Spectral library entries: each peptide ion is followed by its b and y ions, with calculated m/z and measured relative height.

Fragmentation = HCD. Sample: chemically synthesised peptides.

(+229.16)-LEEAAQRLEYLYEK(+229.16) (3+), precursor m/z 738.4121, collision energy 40
<pre>
668.382 ... 999 y3
376.276 ... 939 y1
672.377 ... 919 b4
743.414 ... 759 b5
601.339 ... 669 b3
505.318 ... 619 y2
871.472 ... 589 b6
472.297 ... 490 b2
781.466 ... 490 y4
944.529 ... 490 y5
343.254 ... 460 b1
635.354 ... 420 b9 2+
806.948 ... 330 y11 2+
514.290 ... 320 b7 2+
1073.572 ... 290 y6
1186.656 ... 270 y7
773.427 ... 260 b11 2+
935.991 ... 250 y13 2+
716.885 ... 220 b10 2+
919.480 ... 200 b13 2+
854.959 ... 150 b12 2+
1269.700 ... 90 b9
771.430 ... 80 y10 2+
570.832 ... 60 b8 2+
671.882 ... 50 y8 2+
1027.573 ... 50 b7
253.163 ... 40 y2 2+
1432.763 ... 40 b10
735.911 ... 30 y9 2+
1545.847 ... 30 b11
1708.911 ... 30 b12
334.694 ... 20 y3 2+
1140.657 ... 20 b8
1837.953 ... 20 b13
</pre>

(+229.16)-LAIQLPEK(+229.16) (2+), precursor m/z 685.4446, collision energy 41
<pre>
602.371 ... 999 y3
414.291 ... 799 b2
655.434 ... 699 b4
343.254 ... 549 b1
527.375 ... 470 b3
376.276 ... 400 y1
715.455 ... 230 y4
768.518 ... 190 b5
505.318 ... 80 y2
843.514 ... 80 y5
956.598 ... 50 y6
1027.635 ... 50 y7
994.613 ... 20 b7
</pre>

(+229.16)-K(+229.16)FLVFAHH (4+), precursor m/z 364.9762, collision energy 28
<pre>
424.294 ... 999 b3 2+
367.752 ... 629 b2 2+
473.828 ... 240 b4 2+
156.077 ... 150 y1
511.241 ... 150 y4
364.173 ... 110 y3
294.218 ... 100 b1 2+
293.136 ... 60 y2
256.124 ... 50 y4 2+
547.362 ... 20 b5 2+
610.310 ... 10 y5
</pre>

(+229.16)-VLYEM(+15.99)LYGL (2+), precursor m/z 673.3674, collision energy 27
<pre>
994.548 ... 999 b6
881.464 ... 874 b5
352.187 ... 229 y3
605.386 ... 156 b3
734.429 ... 156 b4
442.323 ... 114 b2
189.123 ... 83 y2
1157.611 ... 62 b7
132.102 ... 52 y1
1214.633 ... 52 b8
</pre>

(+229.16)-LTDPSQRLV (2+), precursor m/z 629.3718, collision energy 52
<pre>
559.329 ... 999 b3
343.254 ... 490 b1
699.415 ... 380 y6
444.302 ... 230 b2
231.170 ... 180 y2
387.271 ... 90 y3
656.382 ... 30 b4
743.414 ... 30 b5
118.086 ... 20 y1
602.362 ... 20 y5
871.472 ... 10 b6
</pre>

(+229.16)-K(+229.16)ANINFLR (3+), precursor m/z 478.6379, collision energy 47
<pre>
386.758 ... 999 b3 2+
175.119 ... 759 y1
500.321 ... 300 b5 2+
443.300 ... 180 b4 2+
329.736 ... 130 b2 2+
294.218 ... 120 b1 2+
549.314 ... 90 y4
435.271 ... 80 y3
772.508 ... 80 b3
288.203 ... 60 y2
847.478 ... 60 y7
662.398 ... 40 y5
776.441 ... 40 y6
587.428 ... 30 b1
885.592 ... 10 b4
</pre>

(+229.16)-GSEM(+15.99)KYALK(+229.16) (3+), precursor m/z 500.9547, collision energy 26
<pre>
560.397 ... 999 y3
489.360 ... 789 y2
376.276 ... 579 y1
471.234 ... 539 b6 2+
723.460 ... 470 y4
650.302 ... 390 b4
506.752 ... 370 b7 2+
503.266 ... 310 b3
778.397 ... 180 b5
499.799 ... 170 y6 2+
389.702 ... 160 b5 2+
563.294 ... 150 b8 2+
426.281 ... 100 y5 2+
362.234 ... 80 y4 2+
374.224 ... 20 b2
851.555 ... 20 y5
</pre>

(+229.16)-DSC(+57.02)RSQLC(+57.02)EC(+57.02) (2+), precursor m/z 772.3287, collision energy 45
<pre>
345.197 ... 999 b1
179.048 ... 988 y1
432.229 ... 516 b2
592.260 ... 516 b3
1199.460 ... 384 y9
835.393 ... 340 b5
482.229 ... 318 b6 2+
308.091 ... 198 y2
418.200 ... 187 b5 2+
468.122 ... 165 y3
618.787 ... 121 b8 2+
538.771 ... 77 b7 2+
963.452 ... 66 b6
748.361 ... 44 b4
952.398 ... 44 y7
1112.428 ... 44 y8
</pre>

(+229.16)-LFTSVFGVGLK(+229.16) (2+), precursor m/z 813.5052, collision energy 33
<pre>
343.254 ... 999 b1
546.381 ... 989 y3
849.540 ... 879 y6
376.276 ... 739 y1
702.471 ... 689 y5
777.471 ... 659 b5
490.323 ... 619 b2
678.402 ... 470 b4
1283.756 ... 430 y10
591.370 ... 400 b3
924.539 ... 360 b6
1080.629 ... 330 b8
1136.688 ... 320 y9
1035.640 ... 310 y8
1137.651 ... 260 b9
981.561 ... 240 b7
948.608 ... 220 y7
645.450 ... 190 y4
489.360 ... 160 y2
1250.735 ... 130 b10
</pre>

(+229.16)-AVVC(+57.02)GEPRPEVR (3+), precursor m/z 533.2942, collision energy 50
<pre>
400.276 ... 999 b2
301.207 ... 859 b1
175.119 ... 789 y1
274.187 ... 639 y2
500.283 ... 430 y4
499.344 ... 340 b3
377.222 ... 140 y6 2+
659.375 ... 120 b4
716.396 ... 80 b5
403.230 ... 40 y3
845.439 ... 40 b6
250.645 ... 20 y4 2+
753.437 ... 20 y6
328.696 ... 10 y5 2+
</pre>

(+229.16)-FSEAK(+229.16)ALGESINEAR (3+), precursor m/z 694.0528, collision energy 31
<pre>
918.001 ... 999 b13 2+
246.156 ... 743 y2
603.368 ... 397 b7 2+
696.400 ... 359 b9 2+
953.520 ... 333 b14 2+
853.480 ... 295 b12 2+
175.119 ... 282 y1
852.460 ... 282 y14 2+
739.916 ... 269 b10 2+
744.423 ... 269 y12 2+
875.422 ... 256 y8
546.826 ... 243 b6 2+
511.308 ... 192 b5 2+
689.358 ... 179 y6
796.458 ... 166 b11 2+
593.313 ... 141 b3
377.239 ... 115 b1
988.506 ... 115 y9
1059.543 ... 115 y10
631.879 ... 102 b8 2+
808.944 ... 64 y13 2+
464.271 ... 51 b2
708.904 ... 51 y11 2+
664.350 ... 38 b4
818.400 ... 38 y7
602.326 ... 26 y5
375.199 ... 13 y3
</pre>

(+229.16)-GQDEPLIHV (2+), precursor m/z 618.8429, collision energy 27
<pre>
255.145 ... 999 y2
560.303 ... 740 b8 2+
982.541 ... 518 b7
869.457 ... 222 b6
530.277 ... 185 b3
659.320 ... 185 b4
368.229 ... 111 y3
578.366 ... 74 y5
707.409 ... 37 y6
</pre>

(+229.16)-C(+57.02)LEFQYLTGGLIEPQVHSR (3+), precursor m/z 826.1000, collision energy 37
<pre>
723.390 ... 999 y6
907.455 ... 989 b5
632.328 ... 929 b3
779.396 ... 400 b4
1070.518 ... 400 b6
852.432 ... 370 y7
965.516 ... 300 y8
1192.643 ... 250 y11
390.201 ... 240 b1
1293.691 ... 230 y12
175.119 ... 200 y1
399.210 ... 200 y3
503.285 ... 180 b2
362.198 ... 150 y6 2+
262.151 ... 100 y2
498.278 ... 100 y4
1135.622 ... 100 y10
1078.600 ... 60 y9
1183.602 ... 60 b7
626.337 ... 40 y5
1406.775 ... 40 y13
1398.693 ... 30 b10
568.315 ... 20 y10 2+
</pre>